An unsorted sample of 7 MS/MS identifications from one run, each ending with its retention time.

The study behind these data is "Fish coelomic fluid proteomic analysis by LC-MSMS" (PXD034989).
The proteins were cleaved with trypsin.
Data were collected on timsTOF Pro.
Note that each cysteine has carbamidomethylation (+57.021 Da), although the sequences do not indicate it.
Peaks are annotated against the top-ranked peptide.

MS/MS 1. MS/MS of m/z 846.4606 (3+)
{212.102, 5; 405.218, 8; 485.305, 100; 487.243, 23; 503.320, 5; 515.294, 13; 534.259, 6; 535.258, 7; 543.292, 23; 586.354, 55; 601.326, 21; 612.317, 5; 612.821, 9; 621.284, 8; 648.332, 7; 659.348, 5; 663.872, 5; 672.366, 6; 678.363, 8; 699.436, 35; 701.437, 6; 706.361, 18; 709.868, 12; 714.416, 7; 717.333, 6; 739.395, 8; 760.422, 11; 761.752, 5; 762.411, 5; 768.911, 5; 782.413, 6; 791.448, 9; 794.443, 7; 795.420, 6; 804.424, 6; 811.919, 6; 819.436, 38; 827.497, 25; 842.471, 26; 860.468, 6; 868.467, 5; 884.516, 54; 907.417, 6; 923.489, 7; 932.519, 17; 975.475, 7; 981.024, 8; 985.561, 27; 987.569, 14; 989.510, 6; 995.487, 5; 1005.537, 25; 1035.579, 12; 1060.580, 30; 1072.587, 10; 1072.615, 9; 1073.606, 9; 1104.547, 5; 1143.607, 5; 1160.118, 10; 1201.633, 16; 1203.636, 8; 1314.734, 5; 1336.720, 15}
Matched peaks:
485.305,y4
586.354,y5
699.436,y6
827.497,y7
884.516,y8
985.561,y9
1072.587,y10
1201.633,y11
601.326,y11 2+
1314.734,y12
739.395,y13 2+
1160.118,y20 2+
543.292,b5
706.361,b6
819.436,b7
932.519,b8
1060.580,b9
1336.720,b11
989.510,y17-NH3 2+
515.294,a5
212.102,internal PN
503.320,internal IYIL
714.416,internal PNIYIL
Assignment: FAPNIYILQYLESTGQLTPQIK
Chance of being right: 99%
Eluted at 96.7 min

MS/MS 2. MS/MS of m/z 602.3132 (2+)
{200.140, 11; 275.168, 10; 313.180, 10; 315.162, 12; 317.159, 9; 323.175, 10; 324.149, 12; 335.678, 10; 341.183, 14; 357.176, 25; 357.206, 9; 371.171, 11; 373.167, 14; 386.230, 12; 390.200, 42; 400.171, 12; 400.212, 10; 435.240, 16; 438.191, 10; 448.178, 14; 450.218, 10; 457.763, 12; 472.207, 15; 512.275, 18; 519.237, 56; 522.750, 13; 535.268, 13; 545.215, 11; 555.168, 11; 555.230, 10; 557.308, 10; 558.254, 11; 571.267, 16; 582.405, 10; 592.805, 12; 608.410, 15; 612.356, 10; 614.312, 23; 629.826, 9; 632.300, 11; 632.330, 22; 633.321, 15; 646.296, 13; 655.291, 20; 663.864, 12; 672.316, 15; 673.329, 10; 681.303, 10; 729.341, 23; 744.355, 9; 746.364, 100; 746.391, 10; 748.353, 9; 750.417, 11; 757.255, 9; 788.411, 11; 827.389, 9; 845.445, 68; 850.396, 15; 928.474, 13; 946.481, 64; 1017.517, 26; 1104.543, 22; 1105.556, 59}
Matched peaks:
275.168,y2
390.200,y3
519.237,y4
632.330,y5
746.364,y6
845.445,y7
946.481,y8
1017.517,y9
1104.543,y10
373.167,y3-NH3
614.312,y5-H2O
729.341,y6-NH3
928.474,y8-H2O
341.183,b4-H2O
357.176,internal NIE
Assignment: VSATVNIEDQK
Chance of being right: 99%
Eluted at 25.7 min

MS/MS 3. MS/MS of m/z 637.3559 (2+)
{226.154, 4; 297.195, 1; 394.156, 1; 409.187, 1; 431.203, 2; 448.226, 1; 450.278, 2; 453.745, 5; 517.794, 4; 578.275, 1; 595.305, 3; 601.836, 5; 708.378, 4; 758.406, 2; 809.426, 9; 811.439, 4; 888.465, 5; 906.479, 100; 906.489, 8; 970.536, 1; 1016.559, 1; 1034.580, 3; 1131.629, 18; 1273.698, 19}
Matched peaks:
448.226,y3
595.305,y4
708.378,y5
809.426,y6
906.479,y7
453.745,y7 2+
1034.580,y8
517.794,y8 2+
1131.629,y9
601.836,y10 2+
431.203,y3-NH3
578.275,y4-NH3
888.465,y7-H2O
1016.559,y8-H2O
1273.698,parent
226.154,internal PK
Assignment: AAPKPTLFWSR
Chance of being right: 99%
Eluted at 46.2 min

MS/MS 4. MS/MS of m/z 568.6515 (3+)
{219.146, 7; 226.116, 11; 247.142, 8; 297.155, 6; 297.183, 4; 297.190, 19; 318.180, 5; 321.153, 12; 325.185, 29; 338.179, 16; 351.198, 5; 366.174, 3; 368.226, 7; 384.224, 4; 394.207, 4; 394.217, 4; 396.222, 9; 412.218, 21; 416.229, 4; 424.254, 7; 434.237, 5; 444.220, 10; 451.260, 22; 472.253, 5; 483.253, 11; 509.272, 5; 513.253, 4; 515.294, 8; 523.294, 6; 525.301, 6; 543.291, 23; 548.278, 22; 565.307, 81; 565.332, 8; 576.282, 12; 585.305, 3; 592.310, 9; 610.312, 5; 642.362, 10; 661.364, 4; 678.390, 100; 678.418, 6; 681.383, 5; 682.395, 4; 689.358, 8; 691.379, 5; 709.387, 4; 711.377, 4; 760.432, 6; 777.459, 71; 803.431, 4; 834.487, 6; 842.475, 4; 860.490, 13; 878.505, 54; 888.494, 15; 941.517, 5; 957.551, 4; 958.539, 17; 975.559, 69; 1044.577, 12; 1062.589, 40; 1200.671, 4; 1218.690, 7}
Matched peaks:
338.179,y2
451.260,y3
565.307,y4
678.390,y5
777.459,y6
878.505,y7
975.559,y8
1062.589,y9
1218.690,y11
247.142,b2
318.180,b3
543.291,b6
642.362,b7
321.153,y2-NH3
434.237,y3-NH3
548.278,y4-NH3
661.364,y5-NH3
760.432,y6-NH3
860.490,y7-H2O
957.551,y8-H2O
958.539,y8-NH3
1044.577,y9-H2O
1200.671,y11-H2O
711.377,b8-H2O
219.146,a2
515.294,a6
226.116,internal PAG
297.155,internal APAG
325.185,internal PAGV
412.218,internal PAGVS
509.272,internal PAGVSP
525.301,internal PTVLN
Assignment: VFAPAGVSPTVLNLYR
Chance of being right: 99%
Eluted at 78.6 min

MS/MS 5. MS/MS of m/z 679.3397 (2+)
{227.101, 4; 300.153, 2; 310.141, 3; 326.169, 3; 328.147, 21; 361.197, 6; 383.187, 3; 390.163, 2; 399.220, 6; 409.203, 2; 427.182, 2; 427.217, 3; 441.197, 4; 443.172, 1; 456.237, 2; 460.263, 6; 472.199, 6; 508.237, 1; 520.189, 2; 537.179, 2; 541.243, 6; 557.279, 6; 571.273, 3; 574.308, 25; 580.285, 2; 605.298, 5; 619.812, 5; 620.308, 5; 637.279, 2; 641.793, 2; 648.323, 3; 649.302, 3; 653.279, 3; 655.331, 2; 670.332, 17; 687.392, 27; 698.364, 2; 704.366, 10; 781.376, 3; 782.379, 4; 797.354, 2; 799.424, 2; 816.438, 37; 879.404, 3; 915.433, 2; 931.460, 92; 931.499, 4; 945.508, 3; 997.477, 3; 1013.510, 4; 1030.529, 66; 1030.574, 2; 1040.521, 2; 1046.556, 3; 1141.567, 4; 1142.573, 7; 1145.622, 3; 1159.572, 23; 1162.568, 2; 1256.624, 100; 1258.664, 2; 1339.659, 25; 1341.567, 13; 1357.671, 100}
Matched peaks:
361.197,y2
460.263,y3
574.308,y4
687.392,y5
816.438,y6
931.460,y7
1030.529,y8
1159.572,y9
580.285,y9 2+
1256.624,y10
328.147,b3
427.217,b4
997.477,b9
557.279,y4-NH3
1013.510,y8-NH3
1141.567,y9-H2O
619.812,y10-H2O 2+
620.308,y10-NH3 2+
310.141,b3-H2O
409.203,b4-H2O
653.279,b6-H2O
300.153,a3
399.220,a4
670.332,parent-H2O 2+
1357.671,parent
227.101,internal PE
326.169,internal PEV
441.197,internal PEVD
472.199,internal DELN
Assignment: TPEVDELNVWR
Chance of being right: 99%
Eluted at 63.1 min

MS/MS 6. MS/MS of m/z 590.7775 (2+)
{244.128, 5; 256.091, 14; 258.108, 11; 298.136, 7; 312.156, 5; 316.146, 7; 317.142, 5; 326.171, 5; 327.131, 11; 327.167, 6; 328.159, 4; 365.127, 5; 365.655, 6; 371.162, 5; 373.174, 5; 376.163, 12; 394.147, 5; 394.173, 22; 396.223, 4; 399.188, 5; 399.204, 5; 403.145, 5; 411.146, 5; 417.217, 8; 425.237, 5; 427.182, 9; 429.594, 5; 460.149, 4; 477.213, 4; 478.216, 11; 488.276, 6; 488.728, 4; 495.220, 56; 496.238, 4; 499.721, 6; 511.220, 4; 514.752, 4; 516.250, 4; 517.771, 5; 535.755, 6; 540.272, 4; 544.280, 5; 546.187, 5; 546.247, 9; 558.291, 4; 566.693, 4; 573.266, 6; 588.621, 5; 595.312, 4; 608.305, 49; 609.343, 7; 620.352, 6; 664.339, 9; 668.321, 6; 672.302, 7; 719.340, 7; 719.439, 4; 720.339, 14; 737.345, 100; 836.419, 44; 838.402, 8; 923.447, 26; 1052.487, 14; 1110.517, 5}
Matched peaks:
394.173,y3
495.220,y4
608.305,y5
737.345,y6
836.419,y7
923.447,y8
1052.487,y9
258.108,b3
376.163,y3-H2O
477.213,y4-H2O
719.340,y6-H2O
546.247,y10-H2O 2+
327.131,b4-H2O
668.321,b7-H2O
298.136,internal ESV-H2O
316.146,internal ESV
Assignment: AGESVEITCSK
Chance of being right: 99%
Eluted at 17.8 min

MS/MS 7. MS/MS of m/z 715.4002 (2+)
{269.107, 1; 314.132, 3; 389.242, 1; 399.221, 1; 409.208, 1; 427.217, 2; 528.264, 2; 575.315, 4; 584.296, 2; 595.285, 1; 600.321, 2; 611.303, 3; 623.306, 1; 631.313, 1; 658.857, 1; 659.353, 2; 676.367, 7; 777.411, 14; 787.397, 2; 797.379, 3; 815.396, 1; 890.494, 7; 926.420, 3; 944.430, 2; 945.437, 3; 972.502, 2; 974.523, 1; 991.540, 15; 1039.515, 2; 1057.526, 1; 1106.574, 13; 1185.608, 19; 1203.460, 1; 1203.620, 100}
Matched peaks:
389.242,y3
575.315,y4
676.367,y5
777.411,y6
890.494,y7
991.540,y8
1106.574,y9
1203.620,y10
658.857,y11 2+
974.523,y8-NH3
1185.608,y10-H2O
314.132,internal PDT
427.217,internal IPDT
528.264,internal PDTLT
659.353,y11 2+ isotope
Assignment: IIPDTLTTWELK
Chance of being right: 99%
Eluted at 75.8 min